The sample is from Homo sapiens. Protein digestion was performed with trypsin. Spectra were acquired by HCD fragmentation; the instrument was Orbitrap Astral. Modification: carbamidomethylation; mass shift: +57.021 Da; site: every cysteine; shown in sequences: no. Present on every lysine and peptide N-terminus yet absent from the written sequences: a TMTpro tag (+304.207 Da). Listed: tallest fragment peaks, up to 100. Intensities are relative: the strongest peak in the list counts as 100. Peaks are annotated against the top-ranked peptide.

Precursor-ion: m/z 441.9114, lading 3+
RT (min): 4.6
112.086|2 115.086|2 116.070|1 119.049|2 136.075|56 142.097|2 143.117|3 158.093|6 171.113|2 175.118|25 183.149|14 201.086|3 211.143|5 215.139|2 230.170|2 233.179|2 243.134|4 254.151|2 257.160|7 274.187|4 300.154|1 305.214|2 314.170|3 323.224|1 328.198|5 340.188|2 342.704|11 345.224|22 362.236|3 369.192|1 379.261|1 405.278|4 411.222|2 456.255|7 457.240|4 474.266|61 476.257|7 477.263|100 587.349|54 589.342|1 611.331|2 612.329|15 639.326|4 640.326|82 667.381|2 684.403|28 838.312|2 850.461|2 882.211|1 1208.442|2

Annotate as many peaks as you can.
112.09,imm. R-NH3
136.08,imm. Y
143.12,internal AV-CO
158.09,y1-NH3
171.11,internal AV
175.12,y1
183.15,internal PL-CO
201.09,internal EA
211.14,internal PL
215.14,internal LE-CO
243.13,internal LE
257.16,y2-NH3
274.19,y2
300.15,internal EAV
305.21,cleaved tag
314.17,internal LEA
328.20,y3-NH3
340.19,internal PLE
342.70,y6^2
345.22,y3
362.24,b1
411.22,internal PLEA
456.26,y4-H2O
457.24,y4-NH3
474.27,y4
477.26,b2
587.35,y5
612.33,a3
640.33,b3
667.38,y6-NH3
684.40,y6
850.46,b5

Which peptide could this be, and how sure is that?
1) GDYPLEAVR	almost certain, 99%

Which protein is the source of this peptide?
Pyruvate kinase PKM (PKM, P14618), residues 368 to 376.

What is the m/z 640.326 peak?
That's b3 at m/z 640.326, in other words the first 3 residues (GDY), charge 1+.